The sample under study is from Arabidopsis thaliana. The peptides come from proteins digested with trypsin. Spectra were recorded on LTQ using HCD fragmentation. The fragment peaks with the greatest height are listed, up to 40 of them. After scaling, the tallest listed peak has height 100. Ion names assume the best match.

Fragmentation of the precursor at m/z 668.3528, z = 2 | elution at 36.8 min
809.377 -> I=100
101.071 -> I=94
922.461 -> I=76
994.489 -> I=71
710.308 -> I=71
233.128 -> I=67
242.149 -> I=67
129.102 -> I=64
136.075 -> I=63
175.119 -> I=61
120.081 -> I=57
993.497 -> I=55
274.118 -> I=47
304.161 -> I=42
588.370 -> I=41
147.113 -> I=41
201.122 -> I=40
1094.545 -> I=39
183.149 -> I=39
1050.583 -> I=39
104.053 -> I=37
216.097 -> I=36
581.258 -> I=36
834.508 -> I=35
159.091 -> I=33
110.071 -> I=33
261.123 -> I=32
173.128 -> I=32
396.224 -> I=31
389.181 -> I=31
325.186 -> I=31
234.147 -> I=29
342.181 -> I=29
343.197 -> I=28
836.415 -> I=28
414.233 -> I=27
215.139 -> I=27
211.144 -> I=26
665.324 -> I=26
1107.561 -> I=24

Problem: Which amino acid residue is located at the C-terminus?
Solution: Arginine, R.

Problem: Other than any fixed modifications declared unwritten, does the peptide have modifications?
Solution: The answer is no.

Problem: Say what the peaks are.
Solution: 175.119 (y1 +R), 304.161 (y2 +E), 710.308 (y5 +EYN), 809.377 (y6 +V), 922.461 (y7 +L), 993.497 (y8 +A), 1094.545 (y9 +T), 242.149 (b3 +AGL), 343.197 (b4 +T), 414.233 (b5 +A), 325.186 (b4-H2O), 396.224 (b5-H2O), 101.071 (a2), 215.139 (LT internal), 136.075 (imm. Y)

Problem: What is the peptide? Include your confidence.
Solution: AGLTALVEYNER
Assignment confidence: 99%

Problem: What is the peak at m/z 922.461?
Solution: The ion y7 accounts for m/z 922.461: the last 7 residues (LVEYNER), charge 1+.

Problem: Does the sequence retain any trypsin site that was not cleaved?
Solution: Zero.

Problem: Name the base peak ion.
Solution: m/z 809.377 corresponds to y6, i.e. the last 6 residues (VEYNER), charge 1+.

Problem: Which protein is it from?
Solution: (thale cress) hypothetical protein (AT9943_LOCUS4660, A0A7G2E065), residues 417 to 428 (shared; other genes: 4).